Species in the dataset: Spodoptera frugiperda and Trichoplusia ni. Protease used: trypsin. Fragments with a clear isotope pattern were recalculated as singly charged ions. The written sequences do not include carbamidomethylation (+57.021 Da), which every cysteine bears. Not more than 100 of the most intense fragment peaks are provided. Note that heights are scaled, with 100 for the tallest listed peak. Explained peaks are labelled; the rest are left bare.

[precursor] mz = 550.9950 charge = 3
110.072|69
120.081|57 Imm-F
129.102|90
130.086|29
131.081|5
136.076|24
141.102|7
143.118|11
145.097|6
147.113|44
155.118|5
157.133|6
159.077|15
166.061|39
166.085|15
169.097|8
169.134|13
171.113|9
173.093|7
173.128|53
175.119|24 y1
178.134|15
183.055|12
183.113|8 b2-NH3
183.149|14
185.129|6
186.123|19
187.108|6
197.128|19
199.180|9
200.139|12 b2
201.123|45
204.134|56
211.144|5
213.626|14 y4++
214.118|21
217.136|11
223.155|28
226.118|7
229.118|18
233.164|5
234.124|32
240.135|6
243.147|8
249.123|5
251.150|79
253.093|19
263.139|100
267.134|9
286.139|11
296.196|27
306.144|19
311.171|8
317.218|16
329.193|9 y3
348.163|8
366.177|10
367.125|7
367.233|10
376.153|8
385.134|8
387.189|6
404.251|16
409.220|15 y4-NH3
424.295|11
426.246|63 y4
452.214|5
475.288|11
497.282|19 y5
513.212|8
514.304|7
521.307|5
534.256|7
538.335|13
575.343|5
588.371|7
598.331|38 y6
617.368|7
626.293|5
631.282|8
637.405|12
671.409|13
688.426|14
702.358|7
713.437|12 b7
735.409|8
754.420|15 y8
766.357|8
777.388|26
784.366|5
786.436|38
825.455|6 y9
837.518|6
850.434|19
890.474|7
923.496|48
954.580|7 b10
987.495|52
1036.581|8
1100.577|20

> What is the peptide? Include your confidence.
AKPVVAFIAGVTAPPGR
Estimated confidence: confident

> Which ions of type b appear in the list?
b2, b7 and b10.

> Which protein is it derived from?
Succinate--CoA ligase [ADP/GDP-forming] subunit alpha, mitochondrial (LOC118281705, A0A9R0DKF2, Spodoptera frugiperda), residues 264 to 280 (shared; other genes: 1).

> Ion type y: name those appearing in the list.
y1, y3, y4, y5, y6, y8 and y9.